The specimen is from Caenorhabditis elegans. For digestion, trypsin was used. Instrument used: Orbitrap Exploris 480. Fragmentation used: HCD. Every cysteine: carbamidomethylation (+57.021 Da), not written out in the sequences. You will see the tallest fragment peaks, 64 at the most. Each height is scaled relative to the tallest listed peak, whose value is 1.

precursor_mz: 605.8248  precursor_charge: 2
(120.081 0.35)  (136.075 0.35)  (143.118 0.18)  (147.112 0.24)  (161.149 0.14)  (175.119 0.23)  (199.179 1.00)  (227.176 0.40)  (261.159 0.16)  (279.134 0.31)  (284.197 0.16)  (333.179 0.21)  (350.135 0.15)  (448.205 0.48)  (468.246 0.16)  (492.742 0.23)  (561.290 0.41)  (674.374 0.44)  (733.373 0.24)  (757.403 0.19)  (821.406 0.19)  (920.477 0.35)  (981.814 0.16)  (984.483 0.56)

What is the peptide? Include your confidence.
- LIYM(+15.99)ILN(+0.98)GEK (99%)

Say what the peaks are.
a(2) (199.179), y(8) (984.483), y(4) (448.205), y(6) (674.374), y(5) (561.290), b(2) (227.176), Y immonium (136.075), y(8)-CH4SO (920.477), y(1) (147.112), y(8) 2+ (492.742), y(3) (333.179), y(7) (821.406)

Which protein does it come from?
Coatomer subunit beta (copb-1, Q9TYL9), residues 45 to 54.

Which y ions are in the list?
y1, y3, y4, y5, y6, y7 and y8.

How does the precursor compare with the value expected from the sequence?
Computed m/z 605.8230, giving +2.9 ppm error.